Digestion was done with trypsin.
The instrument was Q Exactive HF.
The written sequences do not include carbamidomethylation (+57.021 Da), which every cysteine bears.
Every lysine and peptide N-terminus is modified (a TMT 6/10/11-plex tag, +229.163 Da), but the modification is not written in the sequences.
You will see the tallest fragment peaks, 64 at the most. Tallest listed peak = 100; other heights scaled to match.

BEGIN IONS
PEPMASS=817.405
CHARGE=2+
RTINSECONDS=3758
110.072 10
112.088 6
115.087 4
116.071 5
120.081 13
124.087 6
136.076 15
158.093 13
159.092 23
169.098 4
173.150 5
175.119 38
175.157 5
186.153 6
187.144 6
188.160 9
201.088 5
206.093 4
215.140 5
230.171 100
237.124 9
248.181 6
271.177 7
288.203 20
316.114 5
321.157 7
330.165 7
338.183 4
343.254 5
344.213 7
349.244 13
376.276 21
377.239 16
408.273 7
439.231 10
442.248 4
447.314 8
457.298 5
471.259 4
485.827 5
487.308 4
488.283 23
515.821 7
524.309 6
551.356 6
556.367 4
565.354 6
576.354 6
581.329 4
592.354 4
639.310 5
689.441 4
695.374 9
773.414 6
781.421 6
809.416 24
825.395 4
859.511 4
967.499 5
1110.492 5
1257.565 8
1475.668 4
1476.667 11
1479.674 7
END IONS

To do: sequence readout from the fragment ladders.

The uncharged mass of the precursor at m/z 817.405 (2+) is 1632.795 Da.

y ladder as read from the C-terminus, with water plus a proton (19.018) as the base:
y1 175.119: +156.101 = R
y2 338.183: +163.064 = Y
y3 439.231: +101.048 = T
y5 639.310: +200.079 = possibly A + E
y6 825.395: +186.085 = W
y ion 1110.492: +285.097 = an unread stretch
y ion 1257.565: +147.073 = F
Delta (MH+ - last y): 376.24 = F with the terminal +229.16

In the b series, reading runs from the N-terminus and begins at a proton (1.007):
b1 377.239: +376.232 = F with the terminal +229.16
b2 524.309: +147.070 = F
b3 581.329: +57.020 = G
b4 695.374: +114.045 = N
b5 809.416: +114.042 = N

Reading, N- to C-terminus: FFGNNW[200.079]TYR (unresolved stretches are given as masses).

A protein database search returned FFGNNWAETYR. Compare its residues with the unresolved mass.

Gap 200.079 -> AE (200.080)
Calculated mass 1632.789 Da; observed 1632.795 Da.

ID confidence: 99%
Peak labels: 230.171 (cleaved tag) | 175.119 (y1) | 809.416 (b5) | 159.092 (Imm-W) | 377.239 (b1) | 136.076 (Imm-Y) | 158.093 (y1-NH3) | 120.081 (Imm-F) | 349.244 (a1) | 439.231 (y3) | 695.374 (b4) | 1257.565 (y10) | 321.157 (y2-NH3) | 781.421 (a5) | 112.088 (Imm-R-NH3) | 524.309 (b2) | 1110.492 (y9) | 639.310 (y5) | 825.395 (y6) | 581.329 (b3) | 338.183 (y2)